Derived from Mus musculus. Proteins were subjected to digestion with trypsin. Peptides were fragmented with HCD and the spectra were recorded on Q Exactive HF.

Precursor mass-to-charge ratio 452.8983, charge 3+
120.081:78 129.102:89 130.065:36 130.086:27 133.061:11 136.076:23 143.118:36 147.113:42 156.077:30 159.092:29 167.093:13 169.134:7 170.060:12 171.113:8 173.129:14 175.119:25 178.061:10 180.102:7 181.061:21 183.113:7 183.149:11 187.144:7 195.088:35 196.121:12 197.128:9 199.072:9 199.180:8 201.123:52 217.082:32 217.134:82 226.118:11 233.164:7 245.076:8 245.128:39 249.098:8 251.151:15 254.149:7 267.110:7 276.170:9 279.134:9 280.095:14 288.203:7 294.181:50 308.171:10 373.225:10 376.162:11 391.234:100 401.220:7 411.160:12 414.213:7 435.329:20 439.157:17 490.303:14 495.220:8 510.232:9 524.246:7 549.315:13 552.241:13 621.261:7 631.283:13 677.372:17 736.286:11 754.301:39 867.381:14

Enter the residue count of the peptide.
12 amino acid residues.

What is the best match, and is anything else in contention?
* DEGHLSDIVPFK (confidence 99%)

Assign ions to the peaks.
120.081 -> immonium F, 129.102 -> y1-H2O, 130.086 -> y1-NH3, 147.113 -> y1, 196.121 -> y3^2, 217.082 -> a2, 245.076 -> b2, 276.170 -> y2-H2O, 294.181 -> y2, 308.171 -> internal GHL, 373.225 -> y3-H2O, 391.234 -> y3, 411.160 -> a4, 439.157 -> b4, 490.303 -> y4, 524.246 -> a5, 552.241 -> b5, 621.261 -> b6-H2O, 736.286 -> b7-H2O, 754.301 -> b7, 867.381 -> b8